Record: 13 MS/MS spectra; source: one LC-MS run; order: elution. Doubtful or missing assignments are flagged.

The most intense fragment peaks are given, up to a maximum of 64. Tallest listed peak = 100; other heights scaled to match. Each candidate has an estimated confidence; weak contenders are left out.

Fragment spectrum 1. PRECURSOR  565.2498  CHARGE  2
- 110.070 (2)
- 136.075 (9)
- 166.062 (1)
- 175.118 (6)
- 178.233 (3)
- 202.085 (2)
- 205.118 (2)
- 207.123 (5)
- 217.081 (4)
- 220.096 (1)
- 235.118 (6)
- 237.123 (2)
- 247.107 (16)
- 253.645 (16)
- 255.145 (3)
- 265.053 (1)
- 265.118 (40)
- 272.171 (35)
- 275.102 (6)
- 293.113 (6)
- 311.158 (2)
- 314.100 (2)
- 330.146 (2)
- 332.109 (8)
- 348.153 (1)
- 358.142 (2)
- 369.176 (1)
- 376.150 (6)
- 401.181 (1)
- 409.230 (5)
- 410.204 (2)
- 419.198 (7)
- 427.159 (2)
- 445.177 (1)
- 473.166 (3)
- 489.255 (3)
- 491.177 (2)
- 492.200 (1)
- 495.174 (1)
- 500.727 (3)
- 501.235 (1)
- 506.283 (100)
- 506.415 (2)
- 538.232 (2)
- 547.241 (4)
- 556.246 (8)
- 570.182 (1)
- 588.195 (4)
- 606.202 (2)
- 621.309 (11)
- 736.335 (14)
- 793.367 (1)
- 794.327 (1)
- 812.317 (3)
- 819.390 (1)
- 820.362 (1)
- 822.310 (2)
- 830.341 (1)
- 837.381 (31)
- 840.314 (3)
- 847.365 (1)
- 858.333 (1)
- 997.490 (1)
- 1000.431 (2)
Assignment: EYTDDPHPR
Confidence in the match: 99%
Monoisotopic mass: 1128.4836 Da
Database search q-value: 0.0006
Fragment ions: y4 = 506.283; a2 = 265.118; y2 = 272.171; y7 = 837.381; y4++ = 253.645; y6 = 736.335; y5 = 621.309; immonium Y = 136.075; prec-H2O++ = 556.246; internal-TDD = 332.109; y7++ = 419.198; b2-H2O = 275.102; y1 = 175.118; b3-H2O = 376.150; b2 = 293.113; internal-PH = 235.118; y3 = 409.230; internal-PH-CO = 207.123; internal-TD = 217.081; y2-NH3 = 255.145; b7-H2O = 840.314; y4-NH3 = 489.255; y8++ = 500.727; y5++ = 311.158; b5-H2O = 606.202; b4-H2O = 491.177; immonium H = 110.070; internal-TDD-H2O = 314.100; y7-NH3 = 820.362; internal-YTDD = 495.174

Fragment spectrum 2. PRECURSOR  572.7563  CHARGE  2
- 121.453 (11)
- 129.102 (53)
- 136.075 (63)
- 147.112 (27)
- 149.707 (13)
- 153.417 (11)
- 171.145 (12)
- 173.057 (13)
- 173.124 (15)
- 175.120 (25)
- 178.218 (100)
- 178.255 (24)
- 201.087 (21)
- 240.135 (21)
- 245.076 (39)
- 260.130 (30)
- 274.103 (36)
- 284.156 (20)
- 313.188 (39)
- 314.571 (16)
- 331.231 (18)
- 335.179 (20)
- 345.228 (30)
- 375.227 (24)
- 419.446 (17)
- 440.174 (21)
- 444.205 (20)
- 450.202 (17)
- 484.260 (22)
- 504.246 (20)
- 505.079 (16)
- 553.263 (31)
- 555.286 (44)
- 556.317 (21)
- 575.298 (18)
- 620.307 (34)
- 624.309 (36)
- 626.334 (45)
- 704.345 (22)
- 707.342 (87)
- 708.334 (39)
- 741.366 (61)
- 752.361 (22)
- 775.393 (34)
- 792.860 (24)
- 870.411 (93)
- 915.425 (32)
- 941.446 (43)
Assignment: DGTYSGLDGMK as its M+1 isotope
Confidence in the match: 99%
Monoisotopic mass: 1142.4914 Da
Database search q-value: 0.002
From protein: Uncharacterized protein (I4F81_003281, A0ACC3BS65)
Fragment ions: y8 = 870.411; y7 = 707.342; immonium Y = 136.075; y1-H2O = 129.102; b3 = 274.103; y6 = 620.307; y1 = 147.112; y3 = 335.179; y4 = 450.202; b2 = 173.057

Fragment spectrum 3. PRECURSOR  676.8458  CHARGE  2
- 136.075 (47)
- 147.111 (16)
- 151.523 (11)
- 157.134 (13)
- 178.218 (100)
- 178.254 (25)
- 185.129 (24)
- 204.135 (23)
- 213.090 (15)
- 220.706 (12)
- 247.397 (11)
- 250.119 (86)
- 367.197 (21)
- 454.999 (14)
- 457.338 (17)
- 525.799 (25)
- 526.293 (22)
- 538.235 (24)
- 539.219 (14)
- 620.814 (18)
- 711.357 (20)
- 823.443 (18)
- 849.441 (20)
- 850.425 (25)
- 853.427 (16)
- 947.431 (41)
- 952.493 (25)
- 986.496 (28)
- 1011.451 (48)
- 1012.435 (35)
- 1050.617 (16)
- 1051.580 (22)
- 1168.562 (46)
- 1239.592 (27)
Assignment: LASEELAIHYGK with a sodium ion in place of a proton (+21.982 Da) (unlocalised)
Confidence in the match: 90%
From protein: Uncharacterized protein (I4F81_004371, A0ACC3BVT1)
Fragment ions: immonium Y = 136.075; y10 = 1168.562; b9 = 986.496; y11 = 1239.592; y8 = 952.493; b2 = 185.129; y2 = 204.135; y3 = 367.197; b8 = 849.441; y1 = 147.111; a2 = 157.134

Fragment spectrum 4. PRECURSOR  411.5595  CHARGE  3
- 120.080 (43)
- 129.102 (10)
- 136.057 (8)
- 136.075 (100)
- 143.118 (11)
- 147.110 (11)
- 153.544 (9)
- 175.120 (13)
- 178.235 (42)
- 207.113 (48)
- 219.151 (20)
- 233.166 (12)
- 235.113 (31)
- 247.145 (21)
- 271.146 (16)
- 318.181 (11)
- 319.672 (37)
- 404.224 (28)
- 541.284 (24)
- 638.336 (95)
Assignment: YAVFLPHTAGR as its M+1 isotope
Confidence in the match: 85%
Monoisotopic mass: 1230.6509 Da
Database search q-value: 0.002
From protein: Uncharacterized protein (I4F81_008256, A0ACC3C7L9)
Fragment ions: immonium Y = 136.075; y6 = 638.336; a2 = 207.113; immonium F = 120.080; y6++ = 319.672; y4 = 404.224; y5 = 541.284; internal-VF = 247.145; internal-VF-CO = 219.151; y5++ = 271.146; y1 = 175.120; internal-AVF = 318.181

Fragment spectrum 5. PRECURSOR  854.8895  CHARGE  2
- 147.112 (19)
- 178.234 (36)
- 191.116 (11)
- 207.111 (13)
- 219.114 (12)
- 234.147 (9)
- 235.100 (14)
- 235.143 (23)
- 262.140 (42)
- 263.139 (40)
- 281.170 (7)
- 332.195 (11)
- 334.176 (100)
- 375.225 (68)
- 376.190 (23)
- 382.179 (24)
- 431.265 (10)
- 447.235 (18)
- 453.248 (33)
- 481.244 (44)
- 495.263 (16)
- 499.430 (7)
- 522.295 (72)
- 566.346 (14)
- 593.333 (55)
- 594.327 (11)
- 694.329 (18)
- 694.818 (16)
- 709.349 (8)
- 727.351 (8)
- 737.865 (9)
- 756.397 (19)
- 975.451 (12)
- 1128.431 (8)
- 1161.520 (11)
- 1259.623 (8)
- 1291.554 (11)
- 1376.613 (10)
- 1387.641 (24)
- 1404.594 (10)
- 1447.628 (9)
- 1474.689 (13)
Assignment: YASPESVEENYIASK plus a sodium ion in place of a proton (+21.982 Da), site not determined
Confidence in the match: 40%
Fragment ions: y12 = 1387.641; y1 = 147.112; y12++ = 694.329; a2 = 207.111; y13 = 1474.689; y8 = 975.451; y10 = 1161.520; a12 = 1376.613; b12 = 1404.594; y2 = 234.147; b10 = 1128.431

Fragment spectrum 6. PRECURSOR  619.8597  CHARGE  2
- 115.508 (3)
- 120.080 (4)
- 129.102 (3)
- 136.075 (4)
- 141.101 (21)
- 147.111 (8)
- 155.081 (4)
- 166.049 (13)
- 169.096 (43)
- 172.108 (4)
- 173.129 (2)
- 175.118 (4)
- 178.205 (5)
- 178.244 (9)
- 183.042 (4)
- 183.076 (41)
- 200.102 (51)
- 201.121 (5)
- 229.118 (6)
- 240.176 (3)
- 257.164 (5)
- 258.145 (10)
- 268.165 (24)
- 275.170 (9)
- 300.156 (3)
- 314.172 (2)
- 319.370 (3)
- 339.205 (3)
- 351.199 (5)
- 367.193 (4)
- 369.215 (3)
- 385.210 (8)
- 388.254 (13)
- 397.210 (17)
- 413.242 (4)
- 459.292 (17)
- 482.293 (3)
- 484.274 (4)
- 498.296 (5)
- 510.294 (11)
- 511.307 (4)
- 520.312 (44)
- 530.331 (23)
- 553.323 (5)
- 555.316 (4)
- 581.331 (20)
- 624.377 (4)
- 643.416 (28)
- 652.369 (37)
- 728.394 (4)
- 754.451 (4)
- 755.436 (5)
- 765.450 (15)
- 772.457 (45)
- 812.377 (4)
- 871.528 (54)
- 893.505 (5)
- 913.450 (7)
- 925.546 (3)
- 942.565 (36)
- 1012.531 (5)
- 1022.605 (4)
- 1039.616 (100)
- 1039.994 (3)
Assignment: none found

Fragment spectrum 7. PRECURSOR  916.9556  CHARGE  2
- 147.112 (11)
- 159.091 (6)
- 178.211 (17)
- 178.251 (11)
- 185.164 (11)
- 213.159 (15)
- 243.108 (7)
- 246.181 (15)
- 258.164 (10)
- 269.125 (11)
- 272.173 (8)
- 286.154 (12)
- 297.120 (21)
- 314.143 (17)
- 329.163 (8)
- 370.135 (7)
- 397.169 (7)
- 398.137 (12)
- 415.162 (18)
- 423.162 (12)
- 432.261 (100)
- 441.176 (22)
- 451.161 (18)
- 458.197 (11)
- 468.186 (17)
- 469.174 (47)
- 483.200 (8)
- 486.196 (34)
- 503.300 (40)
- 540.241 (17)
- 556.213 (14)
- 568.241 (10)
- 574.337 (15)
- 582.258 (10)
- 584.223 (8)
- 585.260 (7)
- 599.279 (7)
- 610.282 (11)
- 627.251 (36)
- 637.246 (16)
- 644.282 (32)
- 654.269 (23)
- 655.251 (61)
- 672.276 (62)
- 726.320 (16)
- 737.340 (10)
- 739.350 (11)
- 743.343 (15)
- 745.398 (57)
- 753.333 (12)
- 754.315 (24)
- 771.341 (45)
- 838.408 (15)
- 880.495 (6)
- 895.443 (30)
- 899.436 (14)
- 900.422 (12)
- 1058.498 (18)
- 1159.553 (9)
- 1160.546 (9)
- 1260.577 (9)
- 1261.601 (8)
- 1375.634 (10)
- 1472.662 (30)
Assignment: VLFPDTTYGVESGGHPR as its M+1 isotope
Confidence in the match: 90%
Monoisotopic mass: 1830.8901 Da
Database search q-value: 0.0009
From protein: Uncharacterized protein (I4F81_005478, A0ACC3BZK3)
Fragment ions: y9 = 895.443; y14 = 1472.662; y10 = 1058.498; y8 = 838.408; b2 = 213.159; a2 = 185.164; y7 = 739.350; y13 = 1375.634; y12 = 1260.577; y11 = 1159.553; y2 = 272.173

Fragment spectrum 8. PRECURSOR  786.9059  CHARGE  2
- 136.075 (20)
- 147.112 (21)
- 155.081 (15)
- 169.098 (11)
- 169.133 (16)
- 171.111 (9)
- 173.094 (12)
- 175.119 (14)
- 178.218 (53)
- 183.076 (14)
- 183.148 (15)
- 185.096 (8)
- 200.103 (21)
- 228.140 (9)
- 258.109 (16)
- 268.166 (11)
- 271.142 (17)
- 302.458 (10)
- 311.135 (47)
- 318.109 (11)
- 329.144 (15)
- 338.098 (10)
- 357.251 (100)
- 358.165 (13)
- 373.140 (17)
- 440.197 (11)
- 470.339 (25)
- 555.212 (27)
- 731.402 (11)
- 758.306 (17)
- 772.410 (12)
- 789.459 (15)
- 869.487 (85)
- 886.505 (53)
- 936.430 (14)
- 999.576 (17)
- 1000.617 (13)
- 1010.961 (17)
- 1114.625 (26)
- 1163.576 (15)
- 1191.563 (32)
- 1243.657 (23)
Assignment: EAQEDLVGMELPLK as its M+1 isotope
Confidence in the match: 99%
Monoisotopic mass: 1570.7913 Da
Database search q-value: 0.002
Fragment ions: y3 = 357.251; y8-NH3 = 869.487; y8 = 886.505; b3-H2O = 311.135; b5-H2O = 555.212; y10 = 1114.625; y4 = 470.339; y11 = 1243.657; internal-AQ = 200.103; y1 = 147.112; y9 = 999.576; internal-QE = 258.109; b3 = 329.144; b2-H2O = 183.076; a2 = 173.094; internal-GME = 318.109

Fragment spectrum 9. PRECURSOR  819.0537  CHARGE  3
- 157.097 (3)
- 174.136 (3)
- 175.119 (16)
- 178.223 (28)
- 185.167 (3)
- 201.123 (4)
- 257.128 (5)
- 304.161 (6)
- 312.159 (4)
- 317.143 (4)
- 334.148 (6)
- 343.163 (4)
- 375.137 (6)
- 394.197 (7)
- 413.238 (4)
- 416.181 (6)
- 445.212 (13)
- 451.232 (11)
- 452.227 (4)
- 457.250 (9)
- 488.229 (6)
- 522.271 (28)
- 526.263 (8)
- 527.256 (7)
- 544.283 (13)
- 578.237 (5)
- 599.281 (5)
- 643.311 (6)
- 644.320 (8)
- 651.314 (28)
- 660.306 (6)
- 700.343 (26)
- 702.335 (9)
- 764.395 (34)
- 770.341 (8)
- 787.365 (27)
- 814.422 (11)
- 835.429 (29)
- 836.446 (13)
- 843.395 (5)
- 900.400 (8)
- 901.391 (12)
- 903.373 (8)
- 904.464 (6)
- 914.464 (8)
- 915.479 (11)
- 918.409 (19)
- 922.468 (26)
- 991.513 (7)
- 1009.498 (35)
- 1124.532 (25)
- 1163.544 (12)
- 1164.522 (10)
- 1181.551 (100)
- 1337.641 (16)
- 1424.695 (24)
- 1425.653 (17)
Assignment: TSQQVN[Deamidated]QMISGVGDSSALEAFER
Confidence in the match: 55%
Alternatives: TSQQVNQ[Deamidated]MISGVGDSSALEAFER, 35%
From protein: Uncharacterized protein (I4F81_006798, A0ACC3C2R1)
Fragment ions (first sequence): y11 = 1181.551; y9 = 1009.498; y6 = 764.395; y7 = 835.429; y5 = 651.314; y4 = 522.271; b7 = 787.365; y8 = 922.468; y10 = 1124.532; y14 = 1424.695; b8 = 918.409; y1 = 175.119; y13 = 1337.641; b5 = 544.283; b4 = 445.212; b8-NH3 = 901.391; y11-H2O = 1163.544; y3 = 451.232; y11-NH3 = 1164.522; b7-NH3 = 770.341; b8-H2O = 900.400; b5-H2O = 526.263; b5-NH3 = 527.256; y13-H2O++ = 660.306; internal-N[Deamidated]QM = 375.137; y8-H2O = 904.464; y2 = 304.161; internal-QQ = 257.128; internal-QVN[Deamidated] = 343.163; internal-IS = 201.123; b3 = 317.143; internal-GV = 157.097

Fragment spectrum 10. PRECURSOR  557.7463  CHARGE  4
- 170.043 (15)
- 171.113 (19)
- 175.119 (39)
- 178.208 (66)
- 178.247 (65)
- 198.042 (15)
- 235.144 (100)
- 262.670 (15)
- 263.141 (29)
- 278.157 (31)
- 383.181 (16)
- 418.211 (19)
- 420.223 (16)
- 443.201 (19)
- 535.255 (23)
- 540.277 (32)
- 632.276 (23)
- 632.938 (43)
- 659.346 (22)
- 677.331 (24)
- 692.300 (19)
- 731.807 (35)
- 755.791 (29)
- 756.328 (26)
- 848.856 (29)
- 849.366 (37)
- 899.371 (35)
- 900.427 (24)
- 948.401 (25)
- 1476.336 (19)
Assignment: YVAPTSVEEAYMTAAADAAMK with a calcium ion in place of two protons (+37.947 Da); the site is not settled
Confidence in the match: 40%
Fragment ions: a2 = 235.144; y17++ = 899.371; y2 = 278.157; b2 = 263.141; y16++ = 848.856; y14++ = 755.791; y7 = 677.331; y5 = 535.255; y4 = 420.223

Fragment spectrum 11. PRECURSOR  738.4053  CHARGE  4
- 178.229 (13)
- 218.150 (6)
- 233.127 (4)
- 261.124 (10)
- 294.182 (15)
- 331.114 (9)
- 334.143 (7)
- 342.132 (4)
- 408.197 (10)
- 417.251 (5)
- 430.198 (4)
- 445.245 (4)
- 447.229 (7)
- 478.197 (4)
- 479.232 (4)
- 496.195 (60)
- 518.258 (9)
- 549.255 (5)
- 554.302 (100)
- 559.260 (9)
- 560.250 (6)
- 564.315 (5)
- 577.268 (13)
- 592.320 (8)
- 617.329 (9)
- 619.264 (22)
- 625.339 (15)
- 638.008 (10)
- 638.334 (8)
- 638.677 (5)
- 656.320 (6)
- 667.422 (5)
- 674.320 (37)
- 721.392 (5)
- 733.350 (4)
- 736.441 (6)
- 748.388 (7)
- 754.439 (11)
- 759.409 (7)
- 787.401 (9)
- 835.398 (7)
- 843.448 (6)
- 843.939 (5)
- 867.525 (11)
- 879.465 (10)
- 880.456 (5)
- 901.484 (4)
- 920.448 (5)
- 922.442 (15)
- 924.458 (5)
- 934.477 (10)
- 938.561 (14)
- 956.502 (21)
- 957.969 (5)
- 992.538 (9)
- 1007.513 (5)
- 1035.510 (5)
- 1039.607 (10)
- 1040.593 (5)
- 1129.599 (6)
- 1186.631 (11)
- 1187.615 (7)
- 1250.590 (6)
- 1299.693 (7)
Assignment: no peptide assigned

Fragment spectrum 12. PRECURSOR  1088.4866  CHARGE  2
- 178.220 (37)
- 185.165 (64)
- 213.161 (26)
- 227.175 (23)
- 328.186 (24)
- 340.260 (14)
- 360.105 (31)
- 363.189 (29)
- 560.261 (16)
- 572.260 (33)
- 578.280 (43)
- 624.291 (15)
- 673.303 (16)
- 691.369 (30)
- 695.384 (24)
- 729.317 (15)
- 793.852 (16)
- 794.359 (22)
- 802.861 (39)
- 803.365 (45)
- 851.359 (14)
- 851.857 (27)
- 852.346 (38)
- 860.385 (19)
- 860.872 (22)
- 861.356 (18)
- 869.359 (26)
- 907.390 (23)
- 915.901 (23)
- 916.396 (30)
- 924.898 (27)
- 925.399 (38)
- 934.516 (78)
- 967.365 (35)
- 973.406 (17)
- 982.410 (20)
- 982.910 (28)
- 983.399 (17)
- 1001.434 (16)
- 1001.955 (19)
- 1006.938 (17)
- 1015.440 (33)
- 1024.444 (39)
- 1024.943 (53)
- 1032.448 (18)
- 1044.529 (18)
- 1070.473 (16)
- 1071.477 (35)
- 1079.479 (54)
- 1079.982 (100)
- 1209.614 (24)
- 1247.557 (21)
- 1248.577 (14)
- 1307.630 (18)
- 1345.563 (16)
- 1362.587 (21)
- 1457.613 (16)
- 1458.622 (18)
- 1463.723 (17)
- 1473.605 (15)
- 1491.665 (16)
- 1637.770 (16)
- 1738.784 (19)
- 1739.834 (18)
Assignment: no peptide assigned

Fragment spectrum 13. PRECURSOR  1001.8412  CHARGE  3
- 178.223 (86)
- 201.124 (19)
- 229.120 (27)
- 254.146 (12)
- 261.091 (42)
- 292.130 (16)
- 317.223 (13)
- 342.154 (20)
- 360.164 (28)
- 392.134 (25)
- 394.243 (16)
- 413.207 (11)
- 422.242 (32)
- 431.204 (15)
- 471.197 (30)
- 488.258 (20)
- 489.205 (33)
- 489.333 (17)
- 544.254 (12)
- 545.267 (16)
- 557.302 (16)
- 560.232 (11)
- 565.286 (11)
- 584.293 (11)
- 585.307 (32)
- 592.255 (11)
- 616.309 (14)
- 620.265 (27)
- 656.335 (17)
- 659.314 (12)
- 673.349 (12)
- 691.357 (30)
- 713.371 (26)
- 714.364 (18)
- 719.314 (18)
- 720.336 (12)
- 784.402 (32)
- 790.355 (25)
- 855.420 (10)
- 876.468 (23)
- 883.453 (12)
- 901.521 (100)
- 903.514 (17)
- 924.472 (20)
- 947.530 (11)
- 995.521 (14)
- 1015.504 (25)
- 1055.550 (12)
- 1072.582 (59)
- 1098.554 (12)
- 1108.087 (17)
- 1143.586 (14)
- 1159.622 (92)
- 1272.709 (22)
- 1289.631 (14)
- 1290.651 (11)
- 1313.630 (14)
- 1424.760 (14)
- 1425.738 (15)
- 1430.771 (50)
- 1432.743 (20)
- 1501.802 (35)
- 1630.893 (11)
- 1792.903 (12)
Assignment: no reliable match

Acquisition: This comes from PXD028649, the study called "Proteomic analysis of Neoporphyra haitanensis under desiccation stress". Organism of origin: Pyropia haitanensis. Freeze-dried thalli lysed in SDT buffer, acetone-precipitated, trypsin-digested, desalted; peptides fractionated and analysed by nano-LC (Easy-nLC 1200, PepMap C18) MS/MS on an Orbitrap Fusion Lumos; label-free quantification. The sample: material: thalli; treatment: desiccation to 5% relative water content. Protease used: trypsin. Tandem mass spectra were obtained on Orbitrap Fusion Lumos by means of HCD fragmentation.